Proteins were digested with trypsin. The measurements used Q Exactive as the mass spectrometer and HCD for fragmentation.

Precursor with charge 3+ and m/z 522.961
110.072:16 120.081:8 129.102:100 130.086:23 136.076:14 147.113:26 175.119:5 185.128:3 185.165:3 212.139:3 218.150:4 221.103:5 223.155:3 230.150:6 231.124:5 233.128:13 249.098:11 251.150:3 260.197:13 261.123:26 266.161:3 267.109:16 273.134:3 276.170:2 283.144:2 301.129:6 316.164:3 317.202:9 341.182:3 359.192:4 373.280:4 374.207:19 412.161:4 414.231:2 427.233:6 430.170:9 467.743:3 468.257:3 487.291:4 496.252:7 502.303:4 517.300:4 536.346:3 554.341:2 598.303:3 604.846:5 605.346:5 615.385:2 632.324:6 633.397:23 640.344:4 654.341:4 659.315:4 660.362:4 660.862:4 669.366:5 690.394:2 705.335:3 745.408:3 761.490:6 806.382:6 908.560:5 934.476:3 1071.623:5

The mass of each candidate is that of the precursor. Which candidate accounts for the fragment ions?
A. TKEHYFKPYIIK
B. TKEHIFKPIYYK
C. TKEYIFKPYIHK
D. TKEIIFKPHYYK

Pick A, TKEHYFKPYIIK.

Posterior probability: 0.99
What each peak is: 147.11 = y1+ +K, 260.20 = y2+ +I, 373.28 = y3+ +I, 536.35 = y4+ +Y, 633.40 = y5+ +P, 317.20 = y5++, 761.49 = y6+ +K, 908.56 = y7+ +F, 1071.62 = y8+ +Y, 604.85 = y9++ +H, 669.37 = y10++ +E, 230.15 = b2+ +TK, 359.19 = b3+ +E, 496.25 = b4+ +H, 659.32 = b5+ +Y, 806.38 = b6+ +F, 934.48 = b7+ +K, 467.74 = b7++, 654.34 = b10++ +PYI, 129.10 = y1-H2O+, 130.09 = y1-NH3+, 660.36 = y10-H2O++, 212.14 = b2-H2O+, 341.18 = b3-H2O+, 468.26 = a4+, 233.13 = internal PY-CO, 249.10 = internal EH-H2O, 261.12 = internal PY, 267.11 = internal EH, 273.13 = internal HY-CO, 276.17 = internal FK, 301.13 = internal HY, 374.21 = internal PYI, 412.16 = internal EHY-H2O, 430.17 = internal EHY, 487.29 = internal PYII, 502.30 = internal KPYI, 110.07 = Imm-H, 120.08 = Imm-F, 136.08 = Imm-Y, 605.35 = y9++ 13C, 660.86 = y10-H2O++ 13C